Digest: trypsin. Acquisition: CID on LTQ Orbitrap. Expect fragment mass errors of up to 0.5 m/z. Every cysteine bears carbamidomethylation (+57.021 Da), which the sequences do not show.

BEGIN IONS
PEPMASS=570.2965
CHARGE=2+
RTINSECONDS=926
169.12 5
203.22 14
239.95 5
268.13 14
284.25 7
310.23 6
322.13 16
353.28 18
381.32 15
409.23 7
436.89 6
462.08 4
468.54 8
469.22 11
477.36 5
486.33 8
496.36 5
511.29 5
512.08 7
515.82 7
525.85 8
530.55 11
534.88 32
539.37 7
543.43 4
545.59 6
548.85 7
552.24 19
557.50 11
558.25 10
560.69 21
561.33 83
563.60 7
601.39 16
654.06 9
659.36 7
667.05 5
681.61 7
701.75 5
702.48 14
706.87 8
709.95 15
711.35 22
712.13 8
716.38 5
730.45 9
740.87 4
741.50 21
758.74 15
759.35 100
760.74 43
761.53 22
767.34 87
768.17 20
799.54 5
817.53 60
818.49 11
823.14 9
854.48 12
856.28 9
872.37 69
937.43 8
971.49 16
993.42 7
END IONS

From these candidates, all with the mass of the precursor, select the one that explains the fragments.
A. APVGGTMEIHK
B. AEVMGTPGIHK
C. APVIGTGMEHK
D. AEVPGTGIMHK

APVIGTGMEHK, listed as C. Matched b and y ions by option: 12 for A, 4 for B, 15 for C and 4 for D.

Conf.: 99%
Fragment matches: {"759.35": "y7", "561.33": "p-H2O++", "872.37": "y8", "534.88": "y10++", "353.28": "a4", "601.39": "y5", "971.49": "y9", "381.32": "b4", "268.13": "b3", "702.48": "y6", "854.48": "y8-H2O", "856.28": "b9", "486.33": "y9++", "284.25": "y2", "993.42": "b10", "539.37": "b6", "436.89": "y8++", "511.29": "a6", "169.12": "b2"}